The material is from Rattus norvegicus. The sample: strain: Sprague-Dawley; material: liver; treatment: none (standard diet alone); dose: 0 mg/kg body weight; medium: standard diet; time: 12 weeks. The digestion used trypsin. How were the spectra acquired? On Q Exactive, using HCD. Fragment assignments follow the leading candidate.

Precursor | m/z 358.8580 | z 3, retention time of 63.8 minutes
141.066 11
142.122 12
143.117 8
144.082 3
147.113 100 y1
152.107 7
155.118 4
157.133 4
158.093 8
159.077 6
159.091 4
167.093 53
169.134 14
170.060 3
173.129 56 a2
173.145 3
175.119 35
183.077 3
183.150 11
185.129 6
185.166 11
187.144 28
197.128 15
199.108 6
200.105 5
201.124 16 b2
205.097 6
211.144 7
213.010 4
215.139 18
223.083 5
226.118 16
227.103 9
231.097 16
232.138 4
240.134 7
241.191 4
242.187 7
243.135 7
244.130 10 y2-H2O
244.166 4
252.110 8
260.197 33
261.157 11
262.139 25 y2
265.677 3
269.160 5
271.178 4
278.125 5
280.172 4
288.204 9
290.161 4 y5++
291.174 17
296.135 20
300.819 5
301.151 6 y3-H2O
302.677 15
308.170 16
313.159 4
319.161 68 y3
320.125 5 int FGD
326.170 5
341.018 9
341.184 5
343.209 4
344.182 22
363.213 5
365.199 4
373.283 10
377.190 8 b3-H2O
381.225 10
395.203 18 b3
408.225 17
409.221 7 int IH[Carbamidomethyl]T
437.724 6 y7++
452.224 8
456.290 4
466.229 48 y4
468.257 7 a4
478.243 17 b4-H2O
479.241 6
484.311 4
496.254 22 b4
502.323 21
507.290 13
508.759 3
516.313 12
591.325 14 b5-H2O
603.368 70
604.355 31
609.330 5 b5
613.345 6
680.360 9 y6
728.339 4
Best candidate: SIH[Carbamidomethyl]TLFGDK
Assignment confidence: favoured, 70%
Runners-up: SLH[Carbamidomethyl]TLFGDK, outside chance, 10%; [Carbamidomethyl]-SIHTLFGDK, outside chance, 5%